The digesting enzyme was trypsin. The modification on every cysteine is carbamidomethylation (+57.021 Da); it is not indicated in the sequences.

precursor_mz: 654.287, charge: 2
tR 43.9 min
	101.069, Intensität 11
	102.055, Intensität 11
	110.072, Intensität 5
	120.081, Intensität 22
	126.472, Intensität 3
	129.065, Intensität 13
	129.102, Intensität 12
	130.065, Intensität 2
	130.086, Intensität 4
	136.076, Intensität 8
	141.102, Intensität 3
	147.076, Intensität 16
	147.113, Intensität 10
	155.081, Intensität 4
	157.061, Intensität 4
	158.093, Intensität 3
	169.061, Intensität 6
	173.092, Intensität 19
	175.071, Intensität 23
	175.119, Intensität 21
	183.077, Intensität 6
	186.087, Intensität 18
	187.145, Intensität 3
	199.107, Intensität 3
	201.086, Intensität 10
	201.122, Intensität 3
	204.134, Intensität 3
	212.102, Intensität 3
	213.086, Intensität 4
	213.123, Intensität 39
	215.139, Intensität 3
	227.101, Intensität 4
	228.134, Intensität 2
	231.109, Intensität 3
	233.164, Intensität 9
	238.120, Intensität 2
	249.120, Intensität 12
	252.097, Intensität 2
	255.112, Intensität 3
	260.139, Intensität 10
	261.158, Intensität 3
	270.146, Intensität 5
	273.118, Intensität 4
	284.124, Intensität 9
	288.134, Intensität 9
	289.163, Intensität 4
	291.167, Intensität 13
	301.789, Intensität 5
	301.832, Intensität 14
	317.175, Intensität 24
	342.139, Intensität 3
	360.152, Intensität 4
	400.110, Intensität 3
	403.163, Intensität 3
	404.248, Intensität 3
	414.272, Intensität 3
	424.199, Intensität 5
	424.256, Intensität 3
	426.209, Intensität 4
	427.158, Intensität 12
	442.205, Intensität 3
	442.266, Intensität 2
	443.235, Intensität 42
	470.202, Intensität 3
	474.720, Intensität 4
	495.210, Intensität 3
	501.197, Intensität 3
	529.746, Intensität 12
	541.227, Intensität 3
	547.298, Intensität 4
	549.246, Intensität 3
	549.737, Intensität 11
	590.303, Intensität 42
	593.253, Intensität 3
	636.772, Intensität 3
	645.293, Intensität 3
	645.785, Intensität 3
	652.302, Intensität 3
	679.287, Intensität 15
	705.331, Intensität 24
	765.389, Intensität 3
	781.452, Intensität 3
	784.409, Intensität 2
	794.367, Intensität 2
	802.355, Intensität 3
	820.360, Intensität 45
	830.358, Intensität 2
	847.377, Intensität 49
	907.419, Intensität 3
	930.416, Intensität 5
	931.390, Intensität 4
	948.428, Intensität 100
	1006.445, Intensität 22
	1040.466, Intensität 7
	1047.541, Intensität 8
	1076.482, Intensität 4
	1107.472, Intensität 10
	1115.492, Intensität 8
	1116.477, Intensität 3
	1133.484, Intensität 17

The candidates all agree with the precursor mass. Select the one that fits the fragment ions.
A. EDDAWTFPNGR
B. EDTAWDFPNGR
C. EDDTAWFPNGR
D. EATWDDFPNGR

(D)

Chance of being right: 99%
Peak annotations: 102.06: a1, 120.08: imm F, 158.09: y1-NH3, 173.09: a2, 175.12: y1, 183.08: b2-H2O, 201.09: b2, 284.12: b3-H2O, 403.16: int(TWD), 426.21: y4-NH3, 443.24: y4, 470.20: b4-H2O, 495.21: y8-NH3++, 590.30: y5, 705.33: y6, 802.36: y7-H2O, 820.36: y7, 1006.45: y8, 1107.47: y9